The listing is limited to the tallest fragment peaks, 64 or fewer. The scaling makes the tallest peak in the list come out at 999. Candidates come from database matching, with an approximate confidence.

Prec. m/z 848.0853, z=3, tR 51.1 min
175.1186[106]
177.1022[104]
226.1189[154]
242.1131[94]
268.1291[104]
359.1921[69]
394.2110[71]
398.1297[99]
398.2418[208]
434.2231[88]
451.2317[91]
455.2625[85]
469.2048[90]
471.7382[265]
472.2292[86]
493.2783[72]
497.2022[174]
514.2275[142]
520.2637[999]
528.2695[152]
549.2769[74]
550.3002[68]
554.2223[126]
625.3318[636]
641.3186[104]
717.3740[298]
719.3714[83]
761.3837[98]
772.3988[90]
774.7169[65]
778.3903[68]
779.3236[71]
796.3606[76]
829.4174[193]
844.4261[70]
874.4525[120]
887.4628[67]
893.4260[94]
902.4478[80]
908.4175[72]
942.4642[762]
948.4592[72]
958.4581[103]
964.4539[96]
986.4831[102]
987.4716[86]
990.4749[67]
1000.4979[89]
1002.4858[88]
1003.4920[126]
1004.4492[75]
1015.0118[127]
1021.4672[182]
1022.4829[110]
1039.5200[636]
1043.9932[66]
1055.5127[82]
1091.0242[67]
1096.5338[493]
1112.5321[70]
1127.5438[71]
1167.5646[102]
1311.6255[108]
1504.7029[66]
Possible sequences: {"GADGNVGPAGPAGP(+15.99)LGAAGPP(+15.99)GFP(+15.99)GGPGPK": 0.50}
Peak identities: {"226.1189": "int GPA", "242.1131": "int AGP(+15.99)", "268.1291": "int GPP(+15.99)", "394.2110": "int PAGPA", "398.1297": "b5-17", "398.2418": "y4", "451.2317": "int PAGPAG", "455.2625": "y5", "471.7382": "y10(2+)", "497.2022": "b6-17", "514.2275": "b6", "520.2637": "y11(2+)", "554.2223": "b7-17", "625.3318": "y7", "761.3837": "y17(2+)", "772.3988": "y8", "779.3236": "b10-17", "796.3606": "b10", "829.4174": "y9", "893.4260": "b11", "902.4478": "y21(2+)", "942.4642": "y10", "964.4539": "b12", "986.4831": "y23(2+)", "1004.4492": "b13-17", "1015.0118": "y24(2+)", "1021.4672": "b13", "1022.4829": "y11-17", "1039.5200": "y11", "1096.5338": "y12", "1167.5646": "y13"}

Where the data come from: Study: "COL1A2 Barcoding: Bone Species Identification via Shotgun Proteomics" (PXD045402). Experimental condition: material: bone; organism: Xiphias gladius (swordfish); extract: EDTA-decalcified, heat-gelatinized collagen, trypsin digest. Proteins were cut into peptides with trypsin. The peptide ions were fragmented by HCD; the mass spectrometer was Q Exactive.